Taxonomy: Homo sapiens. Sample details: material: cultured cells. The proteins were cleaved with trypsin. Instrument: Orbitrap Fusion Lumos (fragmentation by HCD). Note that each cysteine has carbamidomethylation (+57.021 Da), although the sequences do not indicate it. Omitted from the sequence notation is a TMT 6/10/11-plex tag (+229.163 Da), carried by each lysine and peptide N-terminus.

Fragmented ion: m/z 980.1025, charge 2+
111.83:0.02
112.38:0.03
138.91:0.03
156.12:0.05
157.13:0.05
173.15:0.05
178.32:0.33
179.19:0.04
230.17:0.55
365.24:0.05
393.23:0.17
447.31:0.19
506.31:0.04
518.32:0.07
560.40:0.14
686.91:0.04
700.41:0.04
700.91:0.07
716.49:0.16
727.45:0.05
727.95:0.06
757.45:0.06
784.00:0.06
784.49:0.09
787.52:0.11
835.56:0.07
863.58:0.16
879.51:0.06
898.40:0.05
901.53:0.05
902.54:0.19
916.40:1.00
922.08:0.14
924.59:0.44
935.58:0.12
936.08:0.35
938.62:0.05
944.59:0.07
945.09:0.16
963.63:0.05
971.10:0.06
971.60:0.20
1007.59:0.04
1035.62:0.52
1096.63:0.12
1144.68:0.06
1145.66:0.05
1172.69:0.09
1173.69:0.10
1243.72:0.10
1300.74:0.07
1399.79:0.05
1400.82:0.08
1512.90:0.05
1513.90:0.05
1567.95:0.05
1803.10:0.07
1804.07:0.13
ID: LDKVNFSHLAK (highly likely)
Mods: only the fixed ones
Molecular formula: C82[13C]12H154N19[15N]3O22
Mass error: -0.9 ppm
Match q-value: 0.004
Neutral mass: 1958.190 Da
Residues the ladder does not order: L1-K3, V4-F6, S7-H8, A10-K11
Marked peaks: 230.17 cleaved tag | 447.31 y2+ | 506.31 b5-NH3++ | 560.40 y3+ | 700.41 b8++ | 700.91 b8++ M+1 | 784.49 y5+ | 971.10 p-H2O++ | 971.60 p-NH3++ | 1144.68 y8+ | 1512.90 b9+ | 1513.90 b9+ M+1